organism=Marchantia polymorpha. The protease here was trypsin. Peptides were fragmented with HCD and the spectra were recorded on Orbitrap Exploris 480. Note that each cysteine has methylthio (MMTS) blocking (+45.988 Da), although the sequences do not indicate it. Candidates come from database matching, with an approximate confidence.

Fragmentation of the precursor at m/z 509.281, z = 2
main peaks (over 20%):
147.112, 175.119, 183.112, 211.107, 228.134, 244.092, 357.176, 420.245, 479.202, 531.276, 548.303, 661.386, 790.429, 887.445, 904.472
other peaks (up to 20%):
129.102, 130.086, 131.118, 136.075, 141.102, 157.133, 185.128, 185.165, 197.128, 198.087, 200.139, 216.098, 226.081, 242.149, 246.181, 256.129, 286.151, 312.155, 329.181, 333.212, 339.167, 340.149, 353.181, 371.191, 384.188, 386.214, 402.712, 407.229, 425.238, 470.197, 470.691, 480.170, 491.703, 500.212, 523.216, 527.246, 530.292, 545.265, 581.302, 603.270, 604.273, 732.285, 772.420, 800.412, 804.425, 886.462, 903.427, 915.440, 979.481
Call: INELQSSVK
Est. probability: 99%
Mods: none
Calculated mass: 1016.5502 Da
Explained intensity: 68%
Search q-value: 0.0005
Taxon: Marchantia polymorpha
Measured neutral mass: 1016.547 Da
Order taken from the database: none
Peak assignments:
147.112	y1
246.181	y2
333.212	y3
420.245	y4
548.303	y5
661.386	y6
790.429	y7
904.472	y8
228.134	b2
357.176	b3
129.102	y1-H2O
130.086	y1-NH3
530.292	y5-H2O
531.276	y5-NH3
772.420	y7-H2O
886.462	y8-H2O
887.445	y8-NH3
211.107	b2-NH3
339.167	b3-H2O
340.149	b3-NH3
200.139	a2
329.181	a3
198.087	QS-H2O internal
216.098	QS internal
226.081	NE-H2O internal
242.149	LQ internal
244.092	NE internal
353.181	ELQ-H2O internal
371.191	ELQ internal